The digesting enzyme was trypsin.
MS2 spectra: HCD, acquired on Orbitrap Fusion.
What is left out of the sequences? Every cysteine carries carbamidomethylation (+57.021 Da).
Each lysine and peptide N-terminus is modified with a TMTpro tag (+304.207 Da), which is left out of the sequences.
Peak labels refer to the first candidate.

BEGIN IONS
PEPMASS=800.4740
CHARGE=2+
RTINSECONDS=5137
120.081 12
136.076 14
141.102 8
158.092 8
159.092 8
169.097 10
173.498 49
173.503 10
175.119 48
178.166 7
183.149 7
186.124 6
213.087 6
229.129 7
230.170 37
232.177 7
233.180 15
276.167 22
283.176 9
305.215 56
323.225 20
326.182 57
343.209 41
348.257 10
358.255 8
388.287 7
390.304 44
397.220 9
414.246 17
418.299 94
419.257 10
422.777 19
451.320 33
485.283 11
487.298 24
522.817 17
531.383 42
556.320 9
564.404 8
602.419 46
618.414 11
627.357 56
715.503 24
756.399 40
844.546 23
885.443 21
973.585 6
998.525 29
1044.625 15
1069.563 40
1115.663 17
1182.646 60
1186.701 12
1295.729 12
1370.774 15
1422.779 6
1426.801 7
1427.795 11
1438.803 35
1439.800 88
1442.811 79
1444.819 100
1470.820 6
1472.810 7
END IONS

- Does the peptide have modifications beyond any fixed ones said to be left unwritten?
  No, none to report.

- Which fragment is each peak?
  175.119: y1, 343.209: y3, 414.246: y4, 485.283: y5, 556.320: y6, 627.357: y7, 756.399: y8, 885.443: y9, 998.525: y10, 1069.563: y11, 1182.646: y12, 418.299: b1, 531.383: b2, 602.419: b3, 715.503: b4, 844.546: b5, 973.585: b6, 1044.625: b7, 1115.663: b8, 1186.701: b9, 158.092: y1-NH3, 229.129: y2-NH3, 326.182: y3-NH3, 397.220: y4-NH3, 390.304: a1, 141.102: internal AP-CO, 169.097: internal AP, 305.215: cleaved tag

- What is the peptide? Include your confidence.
  LLALEEAAAAPAR
Confidence in the match: 99%
Other candidates: n/a